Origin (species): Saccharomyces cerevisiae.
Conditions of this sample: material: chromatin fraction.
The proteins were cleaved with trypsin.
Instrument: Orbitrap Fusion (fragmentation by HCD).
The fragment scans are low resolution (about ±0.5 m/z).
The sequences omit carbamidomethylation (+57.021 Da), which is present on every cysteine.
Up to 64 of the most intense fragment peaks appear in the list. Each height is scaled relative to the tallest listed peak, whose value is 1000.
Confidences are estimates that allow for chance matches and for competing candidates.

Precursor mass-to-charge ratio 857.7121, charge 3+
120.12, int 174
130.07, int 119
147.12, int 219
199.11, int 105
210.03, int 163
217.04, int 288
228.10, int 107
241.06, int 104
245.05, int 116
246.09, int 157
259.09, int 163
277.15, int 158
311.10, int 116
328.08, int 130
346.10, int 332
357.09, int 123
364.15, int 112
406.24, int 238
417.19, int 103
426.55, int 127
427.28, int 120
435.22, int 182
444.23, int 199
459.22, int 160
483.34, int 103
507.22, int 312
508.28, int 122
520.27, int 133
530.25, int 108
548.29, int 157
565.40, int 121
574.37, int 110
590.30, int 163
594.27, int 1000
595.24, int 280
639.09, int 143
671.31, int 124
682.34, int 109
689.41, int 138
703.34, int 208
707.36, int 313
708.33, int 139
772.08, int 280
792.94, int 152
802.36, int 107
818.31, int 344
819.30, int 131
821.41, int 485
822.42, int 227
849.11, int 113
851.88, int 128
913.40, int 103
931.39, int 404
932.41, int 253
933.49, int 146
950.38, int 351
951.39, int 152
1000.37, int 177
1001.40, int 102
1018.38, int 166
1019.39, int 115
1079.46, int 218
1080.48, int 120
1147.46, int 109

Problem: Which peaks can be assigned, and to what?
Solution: 120.12 -> imm. F, 130.07 -> y1-NH3, 147.12 -> y1, 217.04 -> b2-H2O, 246.09 -> y2, 406.24 -> y3, 459.22 -> b4, 507.22 -> y4, 508.28 -> y4 iso1, 574.37 -> b10^2, 590.30 -> b5, 594.27 -> y5, 595.24 -> y5 iso1, 689.41 -> b12^2 or y6-H2O, 703.34 -> b6, 707.36 -> y6, 708.33 -> y6 iso1, 802.36 -> b14-H2O^2, 818.31 -> b7, 819.30 -> b7 iso1, 821.41 -> y7, 822.42 -> y7 iso1, 851.88 -> parent-H2O^3, 913.40 -> b8-H2O, 931.39 -> b8, 950.38 -> y8, 951.39 -> y8 iso1, 1018.38 -> b9, 1019.39 -> b9 iso1, 1079.46 -> y9, 1080.48 -> y9 iso1, 1147.46 -> b10

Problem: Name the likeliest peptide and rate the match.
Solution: {"FSSHMLDLSEETDEENISTCVK": "very strong, 99%"}

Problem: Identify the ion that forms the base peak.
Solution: At m/z 594.27: y5, corresponding to the last 5 residues (STCVK), charge 1+.

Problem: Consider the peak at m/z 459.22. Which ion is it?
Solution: That's b4 at m/z 459.22, in other words the first 4 residues (FSSH), charge 1+.

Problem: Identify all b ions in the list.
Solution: b4, b5, b6, b7, b8, b9 and b10.

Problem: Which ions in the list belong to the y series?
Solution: y1, y2, y3, y4, y5, y6, y7, y8 and y9.